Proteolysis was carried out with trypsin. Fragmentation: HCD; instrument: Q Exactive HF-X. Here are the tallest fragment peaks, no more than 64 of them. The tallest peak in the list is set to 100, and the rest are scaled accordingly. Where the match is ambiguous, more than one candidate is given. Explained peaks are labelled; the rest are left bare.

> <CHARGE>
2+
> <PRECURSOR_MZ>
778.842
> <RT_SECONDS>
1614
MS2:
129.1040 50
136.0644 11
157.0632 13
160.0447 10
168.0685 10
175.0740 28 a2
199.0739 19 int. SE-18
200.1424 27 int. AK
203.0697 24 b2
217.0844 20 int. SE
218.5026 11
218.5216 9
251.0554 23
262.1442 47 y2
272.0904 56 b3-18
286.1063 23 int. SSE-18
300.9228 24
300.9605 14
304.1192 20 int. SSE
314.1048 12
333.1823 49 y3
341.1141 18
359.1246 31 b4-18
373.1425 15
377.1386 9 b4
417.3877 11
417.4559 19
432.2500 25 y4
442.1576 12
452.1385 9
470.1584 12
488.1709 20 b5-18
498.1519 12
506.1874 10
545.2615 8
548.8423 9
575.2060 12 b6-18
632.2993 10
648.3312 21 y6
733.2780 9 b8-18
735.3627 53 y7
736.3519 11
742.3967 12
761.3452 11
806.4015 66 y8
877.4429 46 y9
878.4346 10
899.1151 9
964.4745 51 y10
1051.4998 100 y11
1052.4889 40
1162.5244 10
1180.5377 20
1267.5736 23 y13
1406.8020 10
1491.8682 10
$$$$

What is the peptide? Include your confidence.
DSSSESSAASSEVAKD
Assignment confidence: 0.99

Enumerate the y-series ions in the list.
y2, y3, y4, y6, y7, y8, y9, y10, y11 and y13.

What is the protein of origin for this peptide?
Extracellular electron transfer flavoprotein PplA (pplA, A0AAW9K6Z1, Carnobacterium maltaromaticum), residues 31 to 46.